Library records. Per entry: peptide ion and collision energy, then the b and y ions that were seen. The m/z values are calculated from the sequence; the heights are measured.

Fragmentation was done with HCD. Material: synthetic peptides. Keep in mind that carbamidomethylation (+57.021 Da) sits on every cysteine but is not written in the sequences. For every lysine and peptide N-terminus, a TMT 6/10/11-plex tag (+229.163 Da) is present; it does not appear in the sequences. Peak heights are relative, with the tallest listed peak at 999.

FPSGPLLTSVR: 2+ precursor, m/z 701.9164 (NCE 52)
Masse 175.12, Int. 999 (y1)
Masse 377.24, Int. 669 (b1)
Masse 618.34, Int. 569 (b4)
Masse 274.19, Int. 150 (y2)
Masse 361.22, Int. 110 (y3)
Masse 561.32, Int. 90 (b3)
Masse 462.27, Int. 80 (y4)
Masse 828.48, Int. 80 (b6)
Masse 575.35, Int. 70 (y5)
Masse 1026.59, Int. 50 (y10)
Masse 474.29, Int. 40 (b2)
Masse 929.54, Int. 40 (y9)
Masse 842.51, Int. 30 (y8)
Masse 688.44, Int. 20 (y6)
Masse 715.40, Int. 20 (b5)
Masse 785.49, Int. 20 (y7)

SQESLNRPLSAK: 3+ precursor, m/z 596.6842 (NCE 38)
Masse 744.48, Int. 999 (y5)
Masse 522.79, Int. 759 (b7^2+)
Masse 534.34, Int. 549 (y3)
Masse 607.87, Int. 440 (y9^2+)
Masse 574.30, Int. 350 (b3)
Masse 376.28, Int. 330 (y1)
Masse 661.34, Int. 320 (b4)
Masse 447.31, Int. 250 (y2)
Masse 774.42, Int. 220 (b5)
Masse 736.43, Int. 160 (y11^2+)
Masse 445.26, Int. 150 (b2)
Masse 647.43, Int. 150 (y4)
Masse 672.40, Int. 140 (y10^2+)
Masse 888.46, Int. 140 (b6)
Masse 317.20, Int. 130 (b1)
Masse 372.74, Int. 120 (y5^2+)
Masse 450.80, Int. 50 (y6^2+)
Masse 706.89, Int. 50 (b11^2+)
Masse 564.36, Int. 40 (y8^2+)
Masse 571.31, Int. 40 (b8^2+)
Masse 671.37, Int. 40 (b10^2+)
Masse 507.82, Int. 30 (y7^2+)
Masse 627.85, Int. 30 (b9^2+)

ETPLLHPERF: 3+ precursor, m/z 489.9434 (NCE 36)
Masse 548.28, Int. 999 (y4)
Masse 670.40, Int. 779 (b4)
Masse 460.26, Int. 579 (b2)
Masse 783.48, Int. 380 (b5)
Masse 685.34, Int. 250 (y5)
Masse 359.21, Int. 110 (b1)
Masse 798.43, Int. 110 (y6)
Masse 322.19, Int. 80 (y2)
Masse 343.17, Int. 60 (y5^2+)
Masse 451.23, Int. 50 (y3)
Masse 166.09, Int. 30 (y1)
Masse 557.31, Int. 30 (b3)
Masse 274.64, Int. 20 (y4^2+)
Masse 504.78, Int. 20 (y8^2+)
Masse 911.51, Int. 20 (y7)
Masse 1008.56, Int. 20 (y8)
Masse 460.77, Int. 10 (b6^2+)

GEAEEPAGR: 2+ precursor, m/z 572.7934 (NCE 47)
Masse 400.23, Int. 999 (y4)
Masse 616.31, Int. 939 (b4)
Masse 175.12, Int. 809 (y1)
Masse 745.36, Int. 599 (b5)
Masse 487.27, Int. 460 (b3)
Masse 416.23, Int. 400 (b2)
Masse 729.35, Int. 240 (y7)
Masse 529.27, Int. 200 (y5)
Masse 287.19, Int. 160 (b1)
Masse 232.14, Int. 90 (y2)

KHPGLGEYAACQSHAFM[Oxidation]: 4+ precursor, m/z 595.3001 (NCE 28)
Masse 589.36, Int. 999 (b7^2+)
Masse 670.89, Int. 859 (b8^2+)
Masse 706.41, Int. 819 (b9^2+)
Masse 741.93, Int. 470 (b10^2+)
Masse 166.05, Int. 460 (y1)
Masse 447.60, Int. 400 (b8^3+)
Masse 471.27, Int. 290 (b9^3+)
Masse 689.36, Int. 230 (b15^3+)
Masse 393.24, Int. 220 (b7^3+)
Masse 896.34, Int. 210 (y7)
Masse 738.38, Int. 190 (b16^3+)
Masse 608.25, Int. 170 (y5)
Masse 967.38, Int. 160 (y8)
Masse 448.67, Int. 130 (y7^2+)
Masse 736.31, Int. 130 (y6)
Masse 665.68, Int. 120 (b14^3+)
Masse 362.75, Int. 100 (b2^2+)
Masse 313.12, Int. 80 (y2)
Masse 494.95, Int. 70 (b10^3+)
Masse 496.33, Int. 70 (b5^2+)
Masse 724.49, Int. 70 (b2)
Masse 484.19, Int. 60 (y8^2+)
Masse 521.22, Int. 60 (y4)
Masse 524.84, Int. 60 (b6^2+)
Masse 350.23, Int. 40 (b6^3+)
Masse 821.94, Int. 40 (b11^2+)
Masse 384.16, Int. 30 (y3)
Masse 1038.41, Int. 30 (y9)
Masse 368.66, Int. 20 (y6^2+)
Masse 439.78, Int. 20 (b4^2+)
Masse 519.71, Int. 20 (y9^2+)
Masse 587.43, Int. 20 (b1)
Masse 601.24, Int. 20 (y10^2+)
Masse 619.99, Int. 20 (b13^3+)
Masse 331.22, Int. 10 (b5^3+)

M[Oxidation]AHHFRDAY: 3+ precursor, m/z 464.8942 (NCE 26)
Masse 404.69, Int. 999 (y6^2+)
Masse 671.31, Int. 689 (y5)
Masse 585.30, Int. 410 (b3)
Masse 808.37, Int. 390 (y6)
Masse 182.08, Int. 140 (y1)
Masse 293.15, Int. 90 (b3^2+)
Masse 448.24, Int. 90 (b2)
Masse 361.68, Int. 80 (b4^2+)
Masse 524.25, Int. 80 (y4)
Masse 606.30, Int. 80 (b8^2+)
Masse 473.22, Int. 50 (y7^2+)
Masse 435.22, Int. 40 (b5^2+)
Masse 508.74, Int. 40 (y8^2+)
Masse 570.78, Int. 40 (b7^2+)
Masse 377.21, Int. 30 (b1)
Masse 945.43, Int. 20 (y7)

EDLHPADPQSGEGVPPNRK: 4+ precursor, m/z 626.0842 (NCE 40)
Masse 474.24, Int. 999 (b2)
Masse 587.32, Int. 829 (b3)
Masse 747.91, Int. 739 (y12^2+)
Masse 724.38, Int. 569 (b4)
Masse 635.36, Int. 400 (y10^2+)
Masse 840.53, Int. 390 (y5)
Masse 420.77, Int. 270 (y5^2+)
Masse 362.70, Int. 250 (b4^2+)
Masse 504.25, Int. 210 (b7^2+)
Masse 699.39, Int. 170 (y11^2+)
Masse 376.28, Int. 160 (y1)
Masse 498.81, Int. 160 (y7^2+)
Masse 591.84, Int. 140 (y9^2+)
Masse 1269.71, Int. 90 (y10)
Masse 1007.50, Int. 80 (b7)
Masse 411.22, Int. 70 (b5^2+)
Masse 805.43, Int. 70 (y13^2+)
Masse 996.62, Int. 70 (y7)
Masse 359.21, Int. 60 (b1)
Masse 446.74, Int. 60 (b6^2+)
Masse 743.47, Int. 50 (y4)
Masse 889.47, Int. 50 (y15^2+)
Masse 1182.68, Int. 50 (y9)
Masse 840.95, Int. 40 (y14^2+)
Masse 563.33, Int. 30 (y8^2+)
Masse 593.32, Int. 30 (y15^3+)
Masse 616.81, Int. 30 (b9^2+)
Masse 498.95, Int. 20 (y12^3+)
Masse 892.47, Int. 20 (b6)

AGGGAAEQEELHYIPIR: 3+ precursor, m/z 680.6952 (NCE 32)
Masse 661.40, Int. 999 (y5)
Masse 798.46, Int. 789 (y6)
Masse 385.26, Int. 749 (y3)
Masse 743.39, Int. 669 (b7)
Masse 614.35, Int. 649 (b6)
Masse 690.34, Int. 629 (b12^2+)
Masse 399.73, Int. 579 (y6^2+)
Masse 771.87, Int. 470 (b13^2+)
Masse 543.31, Int. 450 (b5)
Masse 1129.53, Int. 400 (b10)
Masse 498.34, Int. 380 (y4)
Masse 1242.62, Int. 370 (b11)
Masse 175.12, Int. 340 (y1)
Masse 828.41, Int. 340 (b14^2+)
Masse 911.55, Int. 280 (y7)
Masse 871.45, Int. 270 (b8)
Masse 1040.59, Int. 200 (y8)
Masse 1000.49, Int. 170 (b9)
Masse 1169.63, Int. 170 (y9)
Masse 456.28, Int. 120 (y7^2+)
Masse 520.80, Int. 90 (y8^2+)
Masse 933.48, Int. 90 (b16^2+)
Masse 472.27, Int. 80 (b4)
Masse 585.32, Int. 70 (y9^2+)
Masse 1297.69, Int. 70 (y10)
Masse 301.21, Int. 60 (b1)
Masse 870.44, Int. 50 (y16^2+)
Masse 288.20, Int. 30 (y2)
Masse 784.91, Int. 30 (y13^2+)
Masse 358.23, Int. 20 (b2)
Masse 713.87, Int. 20 (y11^2+)
Masse 749.39, Int. 20 (y12^2+)
Masse 1426.73, Int. 20 (y11)
Masse 1497.77, Int. 20 (y12)
Masse 415.25, Int. 10 (b3)